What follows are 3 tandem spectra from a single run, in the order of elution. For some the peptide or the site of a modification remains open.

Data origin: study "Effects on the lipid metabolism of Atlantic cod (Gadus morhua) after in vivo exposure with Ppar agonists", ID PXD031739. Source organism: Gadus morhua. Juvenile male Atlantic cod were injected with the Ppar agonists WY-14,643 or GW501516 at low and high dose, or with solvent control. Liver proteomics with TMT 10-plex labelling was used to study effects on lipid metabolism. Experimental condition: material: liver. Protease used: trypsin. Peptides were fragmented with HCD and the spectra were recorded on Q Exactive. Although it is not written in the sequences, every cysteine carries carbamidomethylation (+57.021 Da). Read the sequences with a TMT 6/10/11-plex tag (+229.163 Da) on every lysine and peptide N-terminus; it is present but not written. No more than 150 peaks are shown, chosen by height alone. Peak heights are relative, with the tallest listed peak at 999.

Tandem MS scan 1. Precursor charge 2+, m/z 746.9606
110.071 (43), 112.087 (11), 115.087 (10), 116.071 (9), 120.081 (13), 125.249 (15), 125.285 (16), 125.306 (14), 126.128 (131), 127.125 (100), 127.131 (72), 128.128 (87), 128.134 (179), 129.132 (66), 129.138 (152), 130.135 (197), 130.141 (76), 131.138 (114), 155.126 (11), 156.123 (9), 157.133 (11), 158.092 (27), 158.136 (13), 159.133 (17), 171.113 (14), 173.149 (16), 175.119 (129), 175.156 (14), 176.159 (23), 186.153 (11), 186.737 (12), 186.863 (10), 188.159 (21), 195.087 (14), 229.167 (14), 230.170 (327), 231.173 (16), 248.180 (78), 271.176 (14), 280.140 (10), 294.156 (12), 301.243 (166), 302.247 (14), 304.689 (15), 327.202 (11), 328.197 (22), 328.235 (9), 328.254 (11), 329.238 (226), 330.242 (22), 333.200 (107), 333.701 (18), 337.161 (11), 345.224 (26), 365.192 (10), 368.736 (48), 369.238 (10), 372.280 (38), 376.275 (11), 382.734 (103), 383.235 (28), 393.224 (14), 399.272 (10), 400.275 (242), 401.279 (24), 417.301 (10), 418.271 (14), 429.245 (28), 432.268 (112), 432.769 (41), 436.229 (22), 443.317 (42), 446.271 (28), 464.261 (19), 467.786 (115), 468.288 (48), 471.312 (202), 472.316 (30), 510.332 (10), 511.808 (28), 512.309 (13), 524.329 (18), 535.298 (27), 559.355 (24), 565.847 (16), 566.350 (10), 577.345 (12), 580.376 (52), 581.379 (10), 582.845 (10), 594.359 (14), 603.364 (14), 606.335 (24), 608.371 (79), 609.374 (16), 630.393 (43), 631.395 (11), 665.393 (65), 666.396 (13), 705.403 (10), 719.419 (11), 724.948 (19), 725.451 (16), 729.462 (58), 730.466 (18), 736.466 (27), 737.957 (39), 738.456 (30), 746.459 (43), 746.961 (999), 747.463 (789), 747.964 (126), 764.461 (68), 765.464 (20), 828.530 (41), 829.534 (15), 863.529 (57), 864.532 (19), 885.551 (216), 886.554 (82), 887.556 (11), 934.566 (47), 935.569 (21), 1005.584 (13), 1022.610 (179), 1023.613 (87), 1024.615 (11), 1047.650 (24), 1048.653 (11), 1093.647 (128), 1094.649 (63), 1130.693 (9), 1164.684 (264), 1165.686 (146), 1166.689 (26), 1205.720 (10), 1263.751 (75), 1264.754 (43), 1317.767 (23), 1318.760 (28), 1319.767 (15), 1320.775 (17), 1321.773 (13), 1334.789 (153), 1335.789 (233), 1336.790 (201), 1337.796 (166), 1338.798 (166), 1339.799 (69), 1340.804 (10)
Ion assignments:
- 110.07: imm(H)
- 112.09: imm(R-NH3)
- 126.13: tag reporter
- 127.13: tag reporter
- 127.13: tag reporter
- 128.13: tag reporter
- 128.13: tag reporter
- 129.13: tag reporter
- 129.14: tag reporter
- 130.14: tag reporter
- 130.14: tag reporter
- 131.14: tag reporter
- 158.09: y1-NH3
- 171.11: int(VA)
- 175.12: y1
- 195.09: int(HG)
- 230.17: cleaved tag
- 231.17: cleaved tag isotope
- 271.18: y2-NH3
- 280.14: int(AAH)
- 294.16: int(HGV)
- 301.24: a1
- 302.25: a1 isotope
- 327.20: int(GVVA)
- 328.20: y3-NH3
- 329.24: b1
- 330.24: b1 isotope
- 337.16: int(AAHG)
- 345.22: y3
- 365.19: int(AHGV)
- 372.28: a2
- 382.73: b6 2+
- 383.24: b6 2+ isotope
- 393.22: int(HGVV)
- 400.28: b2
- 401.28: b2 isotope
- 429.25: y4-NH3
- 432.27: b7 2+
- 432.77: b7 2+ isotope
- 443.32: a3
- 446.27: y4
- 467.79: b8 2+
- 468.29: b8 2+ isotope
- 471.31: b3
- 472.32: b3 isotope
- 511.81: y10 2+
- 512.31: y10 2+ isotope
- 524.33: b9 2+
- 559.36: y5
- 565.85: b10-H2O 2+
- 566.35: b10-H2O 2+ isotope
- 580.38: a4
- 581.38: a4 isotope
- 582.85: y12 2+
- 594.36: b11-H2O 2+
- 603.36: b11 2+
- 608.37: b4
- 609.37: b4 isotope
- 630.39: y6
- 631.40: y6 isotope
- 665.39: b5
- 666.40: b5 isotope
- 729.46: y7
- 730.47: y7 isotope
- 736.47: a6
- 737.96: prec-H2O 2+
- 738.46: prec-H2O 2+ isotope
- 746.96: prec 2+
- 747.46: prec 2+ isotope
- 747.96: prec 2+ 2nd isotope
- 764.46: b6
- 765.46: b6 isotope
- 828.53: y8
- 829.53: y8 isotope
- 863.53: b7
- 864.53: b7 isotope
- 885.55: y9
- 886.55: y9 isotope
- 887.56: y9 2nd isotope
- 934.57: b8
- 935.57: b8 isotope
- 1005.58: y10-NH3
- 1022.61: y10
- 1023.61: y10 isotope
- 1024.62: y10 2nd isotope
- 1047.65: b9
- 1048.65: b9 isotope
- 1093.65: y11
- 1094.65: y11 isotope
- 1130.69: b10-H2O
- 1164.68: y12
- 1165.69: y12 isotope
- 1166.69: y12 2nd isotope
- 1205.72: b11
Shortlist:
  VAAHGVVALTGLR | 0.99
Formula: C64[13C]4H118N19[15N]O17 | Calculated monoisotopic mass: 1491.9088 Da | Matched intensity: 79% | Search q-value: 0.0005 | Protein match: Hemoglobin subunit beta-1 (hbb1, P84610) | Residues: 61-73

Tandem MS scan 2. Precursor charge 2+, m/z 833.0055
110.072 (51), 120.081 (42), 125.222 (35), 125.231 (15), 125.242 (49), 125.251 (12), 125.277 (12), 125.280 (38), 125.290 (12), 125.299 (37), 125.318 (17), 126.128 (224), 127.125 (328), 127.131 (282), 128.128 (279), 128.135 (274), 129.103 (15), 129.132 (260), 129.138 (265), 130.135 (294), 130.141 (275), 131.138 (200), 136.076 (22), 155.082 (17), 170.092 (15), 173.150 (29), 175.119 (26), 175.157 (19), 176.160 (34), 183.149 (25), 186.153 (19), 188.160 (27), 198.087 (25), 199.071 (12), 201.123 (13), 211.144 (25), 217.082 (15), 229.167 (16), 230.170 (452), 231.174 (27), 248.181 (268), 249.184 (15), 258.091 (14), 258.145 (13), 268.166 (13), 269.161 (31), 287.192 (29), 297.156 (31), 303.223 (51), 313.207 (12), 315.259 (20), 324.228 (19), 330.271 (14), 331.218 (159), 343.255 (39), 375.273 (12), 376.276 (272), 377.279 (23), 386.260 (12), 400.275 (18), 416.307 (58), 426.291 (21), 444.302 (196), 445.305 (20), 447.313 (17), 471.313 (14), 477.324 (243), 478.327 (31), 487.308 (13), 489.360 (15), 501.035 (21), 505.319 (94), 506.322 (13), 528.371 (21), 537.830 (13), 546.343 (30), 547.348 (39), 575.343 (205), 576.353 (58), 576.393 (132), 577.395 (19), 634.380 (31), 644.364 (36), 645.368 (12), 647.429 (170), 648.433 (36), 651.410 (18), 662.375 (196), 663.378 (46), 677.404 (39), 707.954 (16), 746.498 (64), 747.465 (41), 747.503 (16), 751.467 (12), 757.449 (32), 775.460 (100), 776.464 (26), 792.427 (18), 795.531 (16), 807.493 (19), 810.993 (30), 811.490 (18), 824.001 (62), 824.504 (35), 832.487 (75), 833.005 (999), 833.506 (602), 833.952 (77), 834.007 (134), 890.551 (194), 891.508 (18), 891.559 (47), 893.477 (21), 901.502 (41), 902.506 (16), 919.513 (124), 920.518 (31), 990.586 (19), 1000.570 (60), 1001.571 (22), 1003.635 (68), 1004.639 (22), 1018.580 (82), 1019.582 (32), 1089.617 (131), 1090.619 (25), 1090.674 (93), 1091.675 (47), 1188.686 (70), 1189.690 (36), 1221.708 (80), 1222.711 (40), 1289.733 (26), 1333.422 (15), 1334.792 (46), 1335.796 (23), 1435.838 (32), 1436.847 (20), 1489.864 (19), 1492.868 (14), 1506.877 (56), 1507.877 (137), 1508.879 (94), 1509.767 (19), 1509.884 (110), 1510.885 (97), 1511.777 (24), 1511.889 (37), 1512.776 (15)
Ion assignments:
- 126.13: tag reporter
- 127.13: tag reporter
- 127.13: tag reporter
- 128.13: tag reporter
- 128.14: tag reporter
- 129.13: tag reporter
- 129.14: tag reporter
- 130.14: tag reporter
- 130.14: tag reporter
- 131.14: tag reporter
- 201.12: int(SL)
- 230.17: cleaved tag
- 231.17: cleaved tag isotope
- 258.15: int(SLG)
- 303.22: a1
- 331.22: b1
- 376.28: y1
- 377.28: y1 isotope
- 416.31: a2
- 426.29: b2-H2O
- 444.30: b2
- 445.31: b2 isotope
- 477.32: y2
- 478.33: y2 isotope
- 547.35: a3
- 575.34: b3
- 576.39: y3
- 577.40: y3 isotope
- 634.38: a4
- 644.36: b4-H2O
- 645.37: b4-H2O isotope
- 647.43: y4
- 648.43: y4 isotope
- 662.38: b4
- 663.38: b4 isotope
- 746.50: y5
- 747.47: a5
- 747.50: y5 isotope
- 757.45: b5-H2O
- 775.46: b5
- 776.46: b5 isotope
- 824.00: prec-H2O 2+
- 824.50: prec-H2O 2+ isotope
- 833.01: prec 2+
- 833.51: prec 2+ isotope
- 834.01: prec 2+ 2nd isotope
- 890.55: y7
- 891.56: y7 isotope
- 901.50: b7-H2O
- 902.51: b7-H2O isotope
- 919.51: b7
- 920.52: b7 isotope
- 990.59: a8
- 1000.57: b8-H2O
- 1001.57: b8-H2O isotope
- 1003.64: y8
- 1004.64: y8 isotope
- 1018.58: b8
- 1019.58: b8 isotope
- 1089.62: b9
- 1090.62: b9 isotope
- 1090.67: y9
- 1091.68: y9 isotope
- 1188.69: b10
- 1189.69: b10 isotope
- 1221.71: y10
- 1222.71: y10 isotope
- 1289.73: b11
- 1334.79: y11
- 1335.80: y11 isotope
Shortlist:
  TLMSLGSVAVTK | 0.99
Formula: C68[13C]8H135N15[15N]2O21S | Calculated monoisotopic mass: 1663.9948 Da | Matched intensity: 77% | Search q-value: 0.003 | Protein match: Transgelin (LOC115547387, A0A8C5F9N4) | Residues: 127-138

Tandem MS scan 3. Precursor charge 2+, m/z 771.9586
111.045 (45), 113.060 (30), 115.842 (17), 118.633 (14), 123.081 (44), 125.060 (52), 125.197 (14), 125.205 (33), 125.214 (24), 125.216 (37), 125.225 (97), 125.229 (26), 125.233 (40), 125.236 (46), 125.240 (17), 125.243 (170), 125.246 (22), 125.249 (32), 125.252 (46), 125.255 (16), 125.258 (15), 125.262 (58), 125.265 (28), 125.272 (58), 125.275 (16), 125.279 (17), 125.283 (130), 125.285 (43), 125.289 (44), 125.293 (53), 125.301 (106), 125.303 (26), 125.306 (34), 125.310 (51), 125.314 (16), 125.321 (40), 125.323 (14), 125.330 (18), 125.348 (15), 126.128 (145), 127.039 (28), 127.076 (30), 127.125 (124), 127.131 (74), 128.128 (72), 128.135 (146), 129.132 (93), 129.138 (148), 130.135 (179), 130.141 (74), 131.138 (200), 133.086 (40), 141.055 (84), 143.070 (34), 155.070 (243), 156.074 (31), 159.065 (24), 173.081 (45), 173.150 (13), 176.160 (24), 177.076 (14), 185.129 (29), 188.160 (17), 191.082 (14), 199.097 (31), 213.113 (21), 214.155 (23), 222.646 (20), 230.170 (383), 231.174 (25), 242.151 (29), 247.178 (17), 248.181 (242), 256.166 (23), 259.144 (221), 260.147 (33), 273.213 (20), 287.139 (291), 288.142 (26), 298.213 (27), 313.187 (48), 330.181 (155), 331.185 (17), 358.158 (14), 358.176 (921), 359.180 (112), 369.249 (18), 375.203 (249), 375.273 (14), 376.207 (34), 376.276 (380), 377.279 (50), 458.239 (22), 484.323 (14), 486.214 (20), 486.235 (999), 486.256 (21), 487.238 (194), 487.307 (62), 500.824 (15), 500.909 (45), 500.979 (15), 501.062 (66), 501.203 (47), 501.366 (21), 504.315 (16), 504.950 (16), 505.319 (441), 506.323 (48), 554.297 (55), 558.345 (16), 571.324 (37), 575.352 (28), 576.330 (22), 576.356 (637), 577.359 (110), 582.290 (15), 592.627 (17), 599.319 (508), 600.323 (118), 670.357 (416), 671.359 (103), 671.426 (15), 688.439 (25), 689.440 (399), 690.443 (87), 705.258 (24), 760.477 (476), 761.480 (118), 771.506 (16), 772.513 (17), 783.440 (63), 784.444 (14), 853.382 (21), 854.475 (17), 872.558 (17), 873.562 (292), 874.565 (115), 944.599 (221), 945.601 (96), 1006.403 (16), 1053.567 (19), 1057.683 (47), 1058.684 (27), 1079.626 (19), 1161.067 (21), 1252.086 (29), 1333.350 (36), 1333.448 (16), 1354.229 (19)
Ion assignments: no assignments
Shortlist: unidentified